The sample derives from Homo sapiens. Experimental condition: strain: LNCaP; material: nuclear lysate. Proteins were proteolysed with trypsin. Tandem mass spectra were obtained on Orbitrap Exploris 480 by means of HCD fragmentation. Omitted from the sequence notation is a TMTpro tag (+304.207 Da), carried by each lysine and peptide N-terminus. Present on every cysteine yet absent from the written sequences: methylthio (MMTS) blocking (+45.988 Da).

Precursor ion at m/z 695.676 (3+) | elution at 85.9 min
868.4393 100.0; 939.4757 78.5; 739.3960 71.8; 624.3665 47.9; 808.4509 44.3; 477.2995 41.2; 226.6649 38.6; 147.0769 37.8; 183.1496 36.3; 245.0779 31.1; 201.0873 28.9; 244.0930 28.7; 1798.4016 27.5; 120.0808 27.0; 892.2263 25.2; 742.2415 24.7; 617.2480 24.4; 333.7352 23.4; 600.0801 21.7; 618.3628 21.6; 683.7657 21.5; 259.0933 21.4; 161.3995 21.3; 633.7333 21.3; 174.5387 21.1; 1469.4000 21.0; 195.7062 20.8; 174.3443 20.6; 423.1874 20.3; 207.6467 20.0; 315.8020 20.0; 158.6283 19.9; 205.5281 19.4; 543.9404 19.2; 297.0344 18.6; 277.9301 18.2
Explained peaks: 120.08 imm F, 259.09 y2-H2O, 477.30 b2, 624.37 b3, 739.40 b4, 868.44 b5, 939.48 b6
First choice: TAFDEAIAELDTLNEE
Confidence: 0.85
Competing matches: anything else, 0.15
Molecular formula: C84[13C]7H142N18[15N]2O35; Calculated monoisotopic mass: 2084.0122 Da; Share of listed intensity explained: 35%; Bond coverage: 5 of 15; Source protein: 14-3-3 protein beta/alpha (YWHAB, P31946); Position in protein: 196-211; Species: Homo sapiens; Precursor neutral mass: 2084.006 Da; Stretches of unproven order: T1-A2, I7-E16